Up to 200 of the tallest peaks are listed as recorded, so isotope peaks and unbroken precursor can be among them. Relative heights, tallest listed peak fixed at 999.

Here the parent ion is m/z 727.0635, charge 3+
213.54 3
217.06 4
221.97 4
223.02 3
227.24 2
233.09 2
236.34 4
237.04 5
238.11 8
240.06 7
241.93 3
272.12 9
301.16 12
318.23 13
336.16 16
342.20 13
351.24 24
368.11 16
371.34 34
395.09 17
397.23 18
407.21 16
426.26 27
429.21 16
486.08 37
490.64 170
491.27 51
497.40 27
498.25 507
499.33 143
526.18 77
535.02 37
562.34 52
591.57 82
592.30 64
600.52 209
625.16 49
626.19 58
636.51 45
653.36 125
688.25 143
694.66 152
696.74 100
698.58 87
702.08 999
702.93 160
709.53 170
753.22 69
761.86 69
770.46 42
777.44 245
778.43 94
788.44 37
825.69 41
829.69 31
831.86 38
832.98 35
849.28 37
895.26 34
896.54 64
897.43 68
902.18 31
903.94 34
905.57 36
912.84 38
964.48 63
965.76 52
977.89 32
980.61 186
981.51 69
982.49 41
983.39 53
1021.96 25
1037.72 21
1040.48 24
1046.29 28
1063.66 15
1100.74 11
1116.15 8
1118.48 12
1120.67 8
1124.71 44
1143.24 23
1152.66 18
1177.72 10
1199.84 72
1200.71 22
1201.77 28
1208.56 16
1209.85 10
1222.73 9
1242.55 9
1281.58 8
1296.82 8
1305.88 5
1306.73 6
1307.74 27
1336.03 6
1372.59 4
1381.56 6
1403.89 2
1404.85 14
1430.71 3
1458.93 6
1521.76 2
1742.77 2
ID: K(+8.01)SLNQPTPPPMPILSQSEAK(+8.01)
How sure: firm
Modifications: a heavy SILAC label on K1 and a heavy SILAC label on K20; Monoisotopic mass: 2178.1689 Da; Precursor mass error: -0.1 ppm; Matched intensity: 44%; Bonds covered: 7 of 19; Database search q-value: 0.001; Observed mass: 2178.169 Da; Order not shown by the fragments: S2-T7, P12-I13, L14-E18, A19-K20
Assigned peaks: y13++ at 702.08, b7 at 777.44, b11++ at 600.52, y9 at 980.61, y9++ at 490.64, y12++ at 653.36, b13-H2O++ at 696.74, b7 M+1 at 778.43, b11-H2O++ at 591.57, b11 at 1199.84, y9 M+1 at 981.51, b5-NH3 at 562.34, y7 at 770.46, b10++ at 535.02, b18++ at 977.89, y19++ at 1021.96, b11 M+1 at 1200.71

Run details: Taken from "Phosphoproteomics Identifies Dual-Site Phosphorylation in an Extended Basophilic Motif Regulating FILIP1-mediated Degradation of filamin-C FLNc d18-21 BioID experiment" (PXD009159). Source species: Mus musculus. Sample conditions: strain: C2; material: myotubes; treatment: electrical pulse stimulation 4 h; time: differentiation day 4; extract: streptavidin pull-down of biotinylated proteins; mixed conditions: BirA* control, BirA*-FLNc d18-21 with biotin, BirA*-FLNc d18-21 without biotin. Digestion protease: trypsin. These spectra were measured on LTQ Orbitrap Elite. Fragment m/z values are accurate only to about 0.5.